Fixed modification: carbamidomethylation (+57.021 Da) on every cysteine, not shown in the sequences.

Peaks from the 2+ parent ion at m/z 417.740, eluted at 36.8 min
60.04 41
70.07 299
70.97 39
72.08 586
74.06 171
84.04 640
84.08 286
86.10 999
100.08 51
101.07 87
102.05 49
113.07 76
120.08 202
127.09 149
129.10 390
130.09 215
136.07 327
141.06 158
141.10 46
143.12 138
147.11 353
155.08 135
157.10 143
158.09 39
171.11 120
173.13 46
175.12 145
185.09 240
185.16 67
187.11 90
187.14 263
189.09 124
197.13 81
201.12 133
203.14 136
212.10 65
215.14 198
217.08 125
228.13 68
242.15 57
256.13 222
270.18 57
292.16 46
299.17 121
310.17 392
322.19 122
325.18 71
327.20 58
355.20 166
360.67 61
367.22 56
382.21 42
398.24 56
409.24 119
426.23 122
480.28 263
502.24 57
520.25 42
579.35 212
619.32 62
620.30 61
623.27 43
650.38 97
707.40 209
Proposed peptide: [Delta:H(2)C(2)]-TGAVAVYK - high
Modified residues: an acetaldehyde adduct on the N-terminus | Monoisotopic mass: 833.4647 Da | Backbone bonds with an ion: 7 of 7 | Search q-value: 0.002 | Precursor neutral mass: 833.465 Da | Residues whose order the peaks leave open: none
Fragment assignments:
60.04 41 = n/a
70.07 299 = n/a
70.97 39 = n/a
72.08 586 = imm. V
74.06 171 = imm. T
84.04 640 = n/a
84.08 286 = imm. K-NH3
86.10 999 = n/a
100.08 51 = a1
101.07 87 = n/a
102.05 49 = n/a
113.07 76 = n/a
120.08 202 = n/a
127.09 149 = n/a
129.10 390 = y1-H2O
130.09 215 = y1-NH3
136.07 327 = imm. Y
141.06 158 = n/a
141.10 46 = n/a
143.12 138 = n/a
147.11 353 = y1
155.08 135 = n/a
157.10 143 = a2
158.09 39 = n/a
171.11 120 = n/a
173.13 46 = n/a
175.12 145 = n/a
185.09 240 = b2
185.16 67 = n/a
187.11 90 = n/a
187.14 263 = n/a
189.09 124 = n/a
197.13 81 = n/a
201.12 133 = n/a
203.14 136 = n/a
212.10 65 = n/a
215.14 198 = n/a
217.08 125 = n/a
228.13 68 = a3
242.15 57 = internal AVA
256.13 222 = b3
270.18 57 = internal VAV
292.16 46 = y2-H2O
299.17 121 = internal GAVA
310.17 392 = y2
322.19 122 = n/a
325.18 71 = n/a
327.20 58 = a4
355.20 166 = b4
360.67 61 = n/a
367.22 56 = n/a
382.21 42 = n/a
398.24 56 = a5
409.24 119 = y3
426.23 122 = b5
480.28 263 = y4
502.24 57 = n/a
520.25 42 = n/a
579.35 212 = y5
619.32 62 = n/a
620.30 61 = n/a
623.27 43 = n/a
650.38 97 = y6
707.40 209 = y7

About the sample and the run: Protein cleavage by trypsin. The peptide ions were fragmented by HCD; the mass spectrometer was Q Exactive Plus.